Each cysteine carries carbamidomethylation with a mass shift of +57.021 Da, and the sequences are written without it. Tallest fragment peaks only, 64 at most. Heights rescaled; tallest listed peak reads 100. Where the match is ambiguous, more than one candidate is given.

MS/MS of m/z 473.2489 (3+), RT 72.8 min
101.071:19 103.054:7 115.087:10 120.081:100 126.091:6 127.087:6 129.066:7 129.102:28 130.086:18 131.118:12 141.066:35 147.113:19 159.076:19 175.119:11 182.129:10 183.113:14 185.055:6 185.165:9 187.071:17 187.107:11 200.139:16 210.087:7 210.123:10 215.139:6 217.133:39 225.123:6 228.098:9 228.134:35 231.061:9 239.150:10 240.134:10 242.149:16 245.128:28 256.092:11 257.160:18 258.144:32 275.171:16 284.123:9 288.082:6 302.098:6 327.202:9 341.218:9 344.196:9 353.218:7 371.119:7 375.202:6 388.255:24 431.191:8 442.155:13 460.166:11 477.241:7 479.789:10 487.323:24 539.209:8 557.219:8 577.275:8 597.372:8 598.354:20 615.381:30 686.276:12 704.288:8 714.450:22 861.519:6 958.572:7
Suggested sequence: ADDGTPFVQVLQK (confidence 0.99)
Modifications: none
Chemical formula: C63H100N16O21
Monoisotopic mass: 1416.7249 Da
Error: -0.0 ppm
Explained intensity: 72%
Bonds covered: 10 of 12
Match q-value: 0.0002
Protein match: Fructose-bisphosphate aldolase (bma-aldo-1, A0A0H5S7G0)
Protein's organism: Brugia malayi
Residues the ladder does not order: A1-D2, G4-T5
Ion assignments:
| m/z | ion |
|---|---|
| 101.071 | Imm-Q |
| 120.081 | Imm-F |
| 129.102 | y(1)-H2O |
| 130.086 | y(1)-NH3 |
| 147.113 | y(1) |
| 159.076 | a(2) |
| 187.071 | b(2) |
| 200.139 | VQ-CO internal |
| 217.133 | PF-CO internal |
| 228.134 | VQ internal |
| 231.061 | DD internal |
| 242.149 | LQ internal |
| 245.128 | PF internal |
| 257.160 | y(2)-H2O |
| 258.144 | y(2)-NH3 |
| 275.171 | y(2) |
| 288.082 | DDG internal |
| 302.098 | b(3) |
| 327.202 | VQV internal |
| 341.218 | QVL internal |
| 344.196 | PFV internal |
| 375.202 | FVQ internal |
| 388.255 | y(3) |
| 442.155 | b(5)-H2O |
| 460.166 | b(5) |
| 479.789 | y(8)^2 |
| 487.323 | y(4) |
| 539.209 | b(6)-H2O |
| 557.219 | b(6) |
| 598.354 | y(5)-NH3 |
| 615.381 | y(5) |
| 686.276 | b(7)-H2O |
| 704.288 | b(7) |
| 714.450 | y(6) |
| 861.519 | y(7) |
| 958.572 | y(8) |

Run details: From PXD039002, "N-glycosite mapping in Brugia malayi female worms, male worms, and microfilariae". Derived from Brugia malayi. Experimental condition: material: microfilariae; time: microfilariae; treatment: PNGase F deglycosylation in 18O water; extract: total tryptic peptides (no enrichment). Cleaved with trypsin. Fragmentation: HCD; instrument: Q Exactive.